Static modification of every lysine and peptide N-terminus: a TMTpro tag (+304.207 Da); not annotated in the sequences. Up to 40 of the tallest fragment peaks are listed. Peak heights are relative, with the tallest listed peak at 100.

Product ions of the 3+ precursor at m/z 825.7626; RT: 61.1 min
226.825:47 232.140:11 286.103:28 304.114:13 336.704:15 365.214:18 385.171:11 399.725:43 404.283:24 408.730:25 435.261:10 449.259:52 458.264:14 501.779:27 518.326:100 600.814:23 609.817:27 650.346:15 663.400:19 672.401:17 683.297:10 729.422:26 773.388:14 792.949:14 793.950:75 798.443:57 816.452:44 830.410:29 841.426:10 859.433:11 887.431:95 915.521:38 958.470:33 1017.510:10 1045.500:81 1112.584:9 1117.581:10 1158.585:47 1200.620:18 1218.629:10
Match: VNPGGSVSDTVISAGGGQS[Formyl]LQGR (leaning, 80%)
Measured neutral mass: 2474.266 Da
Peak annotations:
232.140: y2
286.103: int SDT-H2O
304.114: int SDT
404.283: b1
518.326: b2
672.401: b4
729.422: b5
773.388: y7
798.443: b6-H2O
816.452: b6
830.410: y8
887.431: y9
915.521: b7
958.470: y10
1045.500: y11
1117.581: b9
1158.585: y12
1200.620: b10-H2O
1218.629: b10

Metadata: Proteins were subjected to digestion with trypsin. These spectra were measured on Orbitrap Fusion Lumos.